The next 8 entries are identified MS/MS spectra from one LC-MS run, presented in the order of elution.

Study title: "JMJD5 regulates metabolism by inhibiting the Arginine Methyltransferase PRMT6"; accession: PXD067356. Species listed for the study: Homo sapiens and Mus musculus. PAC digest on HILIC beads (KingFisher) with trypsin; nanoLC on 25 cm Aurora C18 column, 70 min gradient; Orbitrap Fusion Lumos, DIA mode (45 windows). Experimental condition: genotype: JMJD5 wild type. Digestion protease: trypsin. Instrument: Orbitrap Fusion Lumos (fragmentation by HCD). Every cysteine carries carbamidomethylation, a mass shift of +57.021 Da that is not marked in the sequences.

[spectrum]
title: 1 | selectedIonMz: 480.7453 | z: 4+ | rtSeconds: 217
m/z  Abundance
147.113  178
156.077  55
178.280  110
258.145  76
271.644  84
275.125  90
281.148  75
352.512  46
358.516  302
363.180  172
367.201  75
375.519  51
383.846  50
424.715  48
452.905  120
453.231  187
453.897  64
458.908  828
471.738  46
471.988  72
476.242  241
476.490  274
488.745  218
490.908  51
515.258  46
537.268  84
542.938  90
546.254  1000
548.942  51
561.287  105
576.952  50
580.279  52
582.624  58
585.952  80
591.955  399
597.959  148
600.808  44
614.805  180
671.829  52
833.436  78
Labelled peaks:
mz,ion
147.11,y1
561.29,y5
281.15,y5++
833.44,y8
458.91,y12+++
542.94,y14+++
546.25,b4
363.18,b8+++
453.90,b11+++
515.26,b13+++
548.94,b14+++
591.96,b15+++
258.15,y2-H2O
671.83,b11-NH3++
476.24,parent-H2O++++
476.49,parent-NH3++++
First choice: HRHDNRRDSGKPSTEK
How sure: 90%

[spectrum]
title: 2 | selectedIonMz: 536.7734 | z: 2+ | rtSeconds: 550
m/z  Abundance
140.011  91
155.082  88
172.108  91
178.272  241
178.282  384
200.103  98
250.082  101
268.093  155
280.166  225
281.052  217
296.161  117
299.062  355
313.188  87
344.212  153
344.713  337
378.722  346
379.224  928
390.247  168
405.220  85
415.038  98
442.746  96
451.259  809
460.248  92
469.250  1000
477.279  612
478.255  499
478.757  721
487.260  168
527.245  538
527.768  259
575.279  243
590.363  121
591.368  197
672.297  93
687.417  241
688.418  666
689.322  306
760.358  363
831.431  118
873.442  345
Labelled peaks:
mz,ion
575.28,y5
689.32,y6
760.36,y7
873.44,y8
200.10,b2
313.19,b3
672.30,y6-NH3
296.16,b3-NH3
172.11,a2
527.77,parent-H2O++
First choice: QALANANQDK
How sure: 90%

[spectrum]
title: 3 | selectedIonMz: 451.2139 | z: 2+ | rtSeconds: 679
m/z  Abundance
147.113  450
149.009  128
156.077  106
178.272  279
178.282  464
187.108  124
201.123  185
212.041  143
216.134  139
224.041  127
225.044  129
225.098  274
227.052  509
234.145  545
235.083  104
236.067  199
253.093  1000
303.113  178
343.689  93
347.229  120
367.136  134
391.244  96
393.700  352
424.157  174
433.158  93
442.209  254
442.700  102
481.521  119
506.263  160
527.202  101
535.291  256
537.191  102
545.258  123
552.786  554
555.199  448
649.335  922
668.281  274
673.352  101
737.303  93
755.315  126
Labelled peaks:
mz,ion
147.11,y1
234.15,y2
347.23,y3
535.29,y5
649.34,y6
393.70,y7++
253.09,b2
367.14,b3
424.16,b4
555.20,b5
668.28,b6
755.32,b7
216.13,y2-H2O
235.08,b2-H2O
537.19,b5-H2O
737.30,b7-H2O
225.10,a2
527.20,a5
442.21,parent-H2O++
442.70,parent-NH3++
201.12,internal LS
303.11,internal NGM
First choice: DHNGMLSK
How sure: 99%

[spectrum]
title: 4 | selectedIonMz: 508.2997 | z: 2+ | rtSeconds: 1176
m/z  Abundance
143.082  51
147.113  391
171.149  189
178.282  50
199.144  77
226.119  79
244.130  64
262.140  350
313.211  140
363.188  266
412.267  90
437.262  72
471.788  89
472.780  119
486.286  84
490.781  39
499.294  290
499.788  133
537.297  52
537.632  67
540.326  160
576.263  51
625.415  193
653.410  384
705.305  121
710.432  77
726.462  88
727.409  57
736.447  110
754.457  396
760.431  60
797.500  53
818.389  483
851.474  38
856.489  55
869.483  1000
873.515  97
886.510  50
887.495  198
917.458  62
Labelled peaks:
mz,ion
147.11,y1
262.14,y2
363.19,y3
760.43,y6
873.52,y7
437.26,y7++
472.78,y8++
143.08,b2
412.27,b4
540.33,b5
653.41,b6
754.46,b7
869.48,b8
244.13,y2-H2O
856.49,y7-NH3
736.45,b7-H2O
851.47,b8-H2O
625.42,a6
726.46,a7
499.29,parent-H2O++
499.79,parent-NH3++
First choice: AALRQITDK
How sure: 99%
Likely interfering peptide: VVLEENGEK [z=2] - b2 199.14, y5 576.26, y6 705.31, y7 818.39, y8 917.46

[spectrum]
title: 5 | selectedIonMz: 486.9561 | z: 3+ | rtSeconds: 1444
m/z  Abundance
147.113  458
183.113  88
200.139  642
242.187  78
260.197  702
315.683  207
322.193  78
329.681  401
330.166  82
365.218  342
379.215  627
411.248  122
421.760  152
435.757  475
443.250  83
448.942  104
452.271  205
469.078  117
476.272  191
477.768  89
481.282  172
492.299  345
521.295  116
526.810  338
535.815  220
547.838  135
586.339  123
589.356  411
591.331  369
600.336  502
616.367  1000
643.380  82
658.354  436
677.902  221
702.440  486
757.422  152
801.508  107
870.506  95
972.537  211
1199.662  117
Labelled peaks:
mz,ion
147.11,y1
260.20,y2
476.27,y4
589.36,y5
702.44,y6
801.51,y7
547.84,y9++
616.37,y10++
411.25,y10+++
448.94,y11+++
521.30,b4
658.35,b5
329.68,b5++
757.42,b6
379.22,b6++
870.51,b7
435.76,b7++
492.30,b8++
535.82,b9++
1199.66,b10
600.34,b10++
242.19,y2-H2O
526.81,b9-H2O++
591.33,b10-H2O++
200.14,a2
481.28,parent-NH3+++
330.17,internal LSE
443.25,internal ILSE
First choice: NIHRHVILSEIK
How sure: 99%

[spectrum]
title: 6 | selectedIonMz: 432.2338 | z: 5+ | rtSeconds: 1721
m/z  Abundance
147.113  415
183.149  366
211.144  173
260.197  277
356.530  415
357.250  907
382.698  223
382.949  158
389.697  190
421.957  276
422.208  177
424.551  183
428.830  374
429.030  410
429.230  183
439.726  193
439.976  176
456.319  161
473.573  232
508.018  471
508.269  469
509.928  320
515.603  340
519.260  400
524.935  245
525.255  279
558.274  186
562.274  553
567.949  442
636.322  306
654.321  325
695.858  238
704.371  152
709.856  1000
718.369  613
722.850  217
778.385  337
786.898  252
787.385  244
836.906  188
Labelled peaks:
mz,ion
147.11,y1
260.20,y2
357.25,y3
456.32,y4
718.37,b11++
786.90,b12++
524.94,b12+++
567.95,b13+++
636.32,b10-NH3++
709.86,b11-NH3++
778.39,b12-NH3++
428.83,parent-NH3^5
183.15,internal PL-CO
211.14,internal PL
429.03,parent-NH3^5 isotope
429.23,parent-NH3^5 2nd isotope
First choice: KMTMRERNQIFHEVPLK
How sure: 90%

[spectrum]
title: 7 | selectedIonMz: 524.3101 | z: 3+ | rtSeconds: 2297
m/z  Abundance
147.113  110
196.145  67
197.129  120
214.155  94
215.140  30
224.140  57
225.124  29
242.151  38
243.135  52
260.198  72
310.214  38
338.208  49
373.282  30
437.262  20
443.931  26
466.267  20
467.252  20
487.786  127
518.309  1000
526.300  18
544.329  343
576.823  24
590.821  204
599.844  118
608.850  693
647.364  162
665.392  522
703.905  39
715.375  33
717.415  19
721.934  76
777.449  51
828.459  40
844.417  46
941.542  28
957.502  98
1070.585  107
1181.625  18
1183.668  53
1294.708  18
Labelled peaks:
mz,ion
147.11,y1
260.20,y2
373.28,y3
717.42,y6
437.26,y7++
487.79,y8++
544.33,y9++
608.85,y10++
665.39,y11++
443.93,y11+++
721.93,y12++
242.15,b2
599.84,y10-H2O++
224.14,b2-H2O
225.12,b2-NH3
338.21,b3-NH3
466.27,b4-H2O
467.25,b4-NH3
526.30,b9-H2O++
1181.63,b10-NH3
590.82,b10-H2O++
1294.71,b11-NH3
647.36,b11-H2O++
703.91,b12-H2O++
214.16,a2
518.31,parent-H2O+++
197.13,internal LT-H2O
215.14,internal LT
243.14,internal IE
First choice: QLIELTRTNELLK
How sure: 99%

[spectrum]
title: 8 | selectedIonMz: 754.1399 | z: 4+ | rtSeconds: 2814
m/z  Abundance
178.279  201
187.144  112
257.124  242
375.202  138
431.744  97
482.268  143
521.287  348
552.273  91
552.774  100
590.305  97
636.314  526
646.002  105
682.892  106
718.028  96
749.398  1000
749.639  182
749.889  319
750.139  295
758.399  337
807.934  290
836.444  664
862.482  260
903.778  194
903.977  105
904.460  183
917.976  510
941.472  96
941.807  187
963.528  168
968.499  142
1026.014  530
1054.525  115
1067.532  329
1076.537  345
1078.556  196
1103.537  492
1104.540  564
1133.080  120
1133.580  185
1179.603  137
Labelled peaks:
mz,ion
521.29,y4
636.31,y5
749.40,y6
375.20,y6++
862.48,y7
431.74,y7++
963.53,y8
482.27,y8++
1078.56,y9
1179.60,y10
590.31,y10++
749.89,y13++
758.40,b12++
807.93,b13++
836.44,b14++
917.98,b15++
968.50,b16++
646.00,b16+++
1026.01,b17++
1076.54,b18++
718.03,b18+++
1133.08,b19++
1067.53,b18-H2O++
749.64,parent-H2O++++
1133.58,b19++ isotope
First choice: EGRQLLRQYLEEVGYTDTILDMRSK
How sure: 90%